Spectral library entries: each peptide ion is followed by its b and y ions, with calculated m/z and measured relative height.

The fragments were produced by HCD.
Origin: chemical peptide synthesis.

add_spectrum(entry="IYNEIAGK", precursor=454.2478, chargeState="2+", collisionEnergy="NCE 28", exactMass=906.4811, ions=[(147.113, 2, "y1"), (204.134, 9, "y2"), (275.171, 23, "y3"), (277.155, 12, "b2"), (388.255, 14, "y4"), (391.198, 2, "b3"), (397.706, 3, "y7^2"), (517.298, 11, "y5"), (520.240, 5, "b4"), (631.341, 100, "y6"), (794.404, 87, "y7")])

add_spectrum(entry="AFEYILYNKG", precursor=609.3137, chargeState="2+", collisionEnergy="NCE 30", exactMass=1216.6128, ions=[(204.134, 26, "y2"), (219.113, 100, "b2"), (318.177, 39, "y3"), (348.155, 56, "b3"), (481.241, 58, "y4"), (511.219, 21, "b4"), (594.325, 73, "y5"), (624.303, 10, "b5"), (707.409, 37, "y6"), (870.472, 48, "y7"), (999.515, 45, "y8")])

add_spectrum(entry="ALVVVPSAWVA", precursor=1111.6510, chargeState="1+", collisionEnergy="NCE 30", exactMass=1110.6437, ions=[(185.128, 10, "b2"), (284.197, 77, "b3"), (375.203, 6, "y3"), (383.265, 100, "b4"), (482.334, 18, "b5"), (630.325, 54, "y6"), (729.393, 9, "y7"), (737.456, 7, "b8"), (923.535, 6, "b9")])

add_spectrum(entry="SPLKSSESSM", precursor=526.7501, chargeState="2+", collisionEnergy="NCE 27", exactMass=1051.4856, ions=[(150.058, 100, "y1"), (185.092, 36, "b2"), (237.090, 60, "y2"), (298.176, 9, "b3"), (324.122, 8, "y3"), (365.193, 5, "b7^2"), (408.709, 10, "b8^2"), (426.271, 8, "b4"), (434.708, 11, "y8^2"), (452.225, 13, "b9^2"), (453.165, 3, "y4"), (483.234, 51, "y9^2"), (513.303, 7, "b5"), (600.335, 6, "b6"), (627.229, 4, "y6"), (729.378, 31, "b7"), (755.324, 15, "y7"), (816.410, 49, "b8"), (868.408, 37, "y8"), (903.442, 59, "b9"), (965.461, 3, "y9")])

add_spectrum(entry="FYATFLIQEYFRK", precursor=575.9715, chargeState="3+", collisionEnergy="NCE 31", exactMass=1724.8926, ions=[(147.113, 4, "y1"), (303.214, 6, "y2"), (307.176, 1, "y4^2"), (311.139, 32, "b2"), (382.176, 5, "b3"), (435.727, 5, "y6^2"), (450.282, 9, "y3"), (483.224, 3, "b4"), (492.269, 12, "y7^2"), (548.811, 15, "y8^2"), (613.346, 20, "y4"), (622.345, 30, "y9^2"), (630.292, 1, "b5"), (672.869, 31, "y10^2"), (708.388, 100, "y11^2"), (742.388, 33, "y5"), (743.376, 16, "b6"), (789.919, 26, "y12^2"), (856.460, 2, "b7"), (870.447, 67, "y6"), (983.531, 45, "y7"), (984.519, 25, "b8"), (1096.615, 19, "y8"), (1243.683, 7, "y9"), (1344.731, 2, "y10")])

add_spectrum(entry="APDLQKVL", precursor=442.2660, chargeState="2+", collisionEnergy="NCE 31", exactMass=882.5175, ions=[(132.102, 33, "y1"), (169.097, 21, "b2"), (231.170, 15, "y2"), (284.124, 19, "b3"), (359.265, 28, "y3"), (376.719, 6, "b7^2"), (397.208, 10, "b4"), (406.747, 100, "y7^2"), (487.324, 12, "y4"), (525.267, 15, "b5"), (600.408, 14, "y5"), (653.362, 18, "b6"), (715.435, 36, "y6"), (752.430, 7, "b7"), (812.488, 6, "y7")])

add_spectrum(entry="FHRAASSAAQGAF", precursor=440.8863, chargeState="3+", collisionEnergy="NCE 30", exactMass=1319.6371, ions=[(166.086, 100, "y1"), (237.123, 8, "y2"), (285.135, 4, "b2"), (379.191, 7, "b7^2"), (414.709, 49, "b8^2"), (441.236, 11, "b3"), (450.228, 48, "b9^2"), (514.257, 24, "b10^2"), (542.768, 40, "b11^2"), (578.286, 3, "b12^2"), (583.310, 3, "b5"), (651.310, 1, "y7"), (670.342, 2, "b6"), (757.374, 3, "b7"), (828.411, 16, "b8"), (899.448, 19, "b9"), (1084.528, 1, "b11")])

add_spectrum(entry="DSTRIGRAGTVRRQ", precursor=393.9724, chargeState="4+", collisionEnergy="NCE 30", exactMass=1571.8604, ions=[(147.076, 2, "y1"), (203.066, 2, "b2"), (334.197, 2, "y9^3"), (358.712, 2, "y6^2"), (371.892, 2, "y10^3"), (393.714, 6, "b7^2"), (394.230, 100, "y7^2"), (423.925, 2, "y11^3"), (424.237, 2, "b12^3"), (476.271, 4, "b13^3"), (508.268, 1, "b10^2")])

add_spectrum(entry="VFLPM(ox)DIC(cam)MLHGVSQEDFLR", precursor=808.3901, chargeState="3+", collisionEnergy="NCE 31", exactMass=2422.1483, ions=[(175.119, 21, "y1"), (247.144, 100, "b2"), (288.203, 3, "y2"), (360.228, 8, "b3"), (435.271, 18, "y3"), (550.298, 7, "y4"), (594.294, 16, "y10^2"), (679.341, 3, "y5"), (716.356, 4, "y12^2"), (796.371, 18, "y13^2"), (807.400, 7, "y6"), (852.913, 16, "y14^2"), (894.432, 30, "y7"), (910.427, 32, "y15^2"), (983.945, 18, "y16^2"), (993.500, 11, "y8"), (1032.471, 69, "y17^2"), (1050.521, 62, "y9"), (1089.013, 11, "y18^2"), (1187.580, 35, "y10"), (1300.664, 13, "y11"), (1431.705, 10, "y12"), (1591.736, 9, "y13"), (1704.820, 3, "y14")])

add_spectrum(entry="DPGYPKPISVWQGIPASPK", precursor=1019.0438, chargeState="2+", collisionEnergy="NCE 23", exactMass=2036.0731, ions=[(244.166, 2, "y2"), (270.108, 1, "b3"), (433.172, 2, "b4"), (499.287, 8, "y5"), (802.962, 9, "y15^2"), (884.493, 2, "y16^2"), (913.004, 6, "y17^2"), (961.530, 100, "y18^2"), (1379.768, 3, "y13"), (1538.800, 2, "b14"), (1604.916, 2, "y15")])

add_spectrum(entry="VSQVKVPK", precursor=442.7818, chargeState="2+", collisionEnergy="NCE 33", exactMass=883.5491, ions=[(147.113, 26, "y1"), (187.108, 18, "b2"), (244.166, 100, "y2"), (315.166, 32, "b3"), (343.234, 22, "y3"), (349.732, 6, "y6^2"), (393.248, 63, "y7^2"), (414.235, 11, "b4"), (471.329, 21, "y4"), (542.330, 73, "b5"), (570.397, 36, "y5"), (641.398, 18, "b6"), (698.456, 19, "y6"), (738.451, 2, "b7"), (785.488, 39, "y7")])

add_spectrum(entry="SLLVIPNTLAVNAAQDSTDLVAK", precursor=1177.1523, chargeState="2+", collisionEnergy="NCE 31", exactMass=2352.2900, ions=[(147.113, 3, "y1"), (201.123, 21, "b2"), (218.150, 7, "y2"), (314.207, 100, "b3"), (317.218, 4, "y3"), (413.276, 74, "b4"), (430.302, 3, "y4"), (526.360, 10, "b5"), (545.329, 2, "y5"), (623.413, 1, "b6"), (646.377, 2, "y6"), (733.409, 7, "y7"), (838.503, 1, "b8"), (848.436, 4, "y8"), (914.476, 15, "y18^2"), (971.018, 7, "y19^2"), (976.495, 7, "y9"), (1047.532, 11, "y10"), (1118.569, 10, "y11"), (1232.612, 21, "y12"), (1331.680, 14, "y13"), (1402.717, 14, "y14"), (1515.801, 5, "y15"), (1616.849, 4, "y16"), (1730.892, 1, "y17"), (1827.945, 55, "y18"), (1941.029, 4, "y19")])

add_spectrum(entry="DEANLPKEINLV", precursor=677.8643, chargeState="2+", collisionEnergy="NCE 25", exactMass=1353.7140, ions=[(118.086, 7, "y1"), (231.170, 40, "y2"), (245.077, 44, "b2"), (316.114, 24, "b3"), (345.213, 7, "y3"), (430.157, 42, "b4"), (449.219, 2, "b8^2"), (458.297, 1, "y4"), (505.761, 4, "b9^2"), (543.241, 72, "b5"), (555.830, 2, "y10^2"), (562.783, 64, "b10^2"), (619.325, 51, "b11^2"), (640.294, 2, "b6"), (715.435, 3, "y6"), (812.488, 100, "y7"), (897.431, 8, "b8"), (925.572, 12, "y8"), (1010.515, 21, "b9"), (1039.615, 13, "y9"), (1110.652, 8, "y10"), (1124.558, 69, "b10"), (1237.642, 6, "b11")])

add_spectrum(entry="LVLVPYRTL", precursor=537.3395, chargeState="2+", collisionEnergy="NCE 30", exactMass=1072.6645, ions=[(213.160, 28, "b2"), (325.187, 11, "y5^2"), (326.244, 28, "b3"), (374.721, 27, "y6^2"), (425.312, 2, "b4"), (552.314, 2, "y4"), (649.367, 53, "y5"), (748.435, 100, "y6"), (861.519, 21, "y7"), (960.588, 3, "y8")])